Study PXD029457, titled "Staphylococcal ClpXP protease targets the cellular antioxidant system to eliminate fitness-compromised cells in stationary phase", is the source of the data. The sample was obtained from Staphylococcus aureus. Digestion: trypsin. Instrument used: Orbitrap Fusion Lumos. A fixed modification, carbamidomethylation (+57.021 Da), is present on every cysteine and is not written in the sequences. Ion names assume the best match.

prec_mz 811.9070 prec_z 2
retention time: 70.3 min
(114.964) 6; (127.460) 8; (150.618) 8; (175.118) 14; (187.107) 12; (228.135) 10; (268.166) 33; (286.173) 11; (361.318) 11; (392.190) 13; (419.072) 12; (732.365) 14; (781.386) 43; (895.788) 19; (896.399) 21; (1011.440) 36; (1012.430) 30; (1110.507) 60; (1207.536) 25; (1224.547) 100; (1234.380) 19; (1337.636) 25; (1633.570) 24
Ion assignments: 175.118 y1, 781.386 y6, 896.399 y7, 1011.440 y8, 1110.507 y9, 1224.547 y10, 1337.636 y11, 187.107 b2, 286.173 b3, 1207.536 y10-NH3, 268.166 b3-H2O, 228.135 internal LN
Interpretation: VSVLNVDDYENSIR
Confidence: 0.99
Molecular formula: C69H111N19O26
Matched intensity: 70%
Bond coverage: 8 of 13
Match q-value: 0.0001
Precursor neutral mass: 1621.799 Da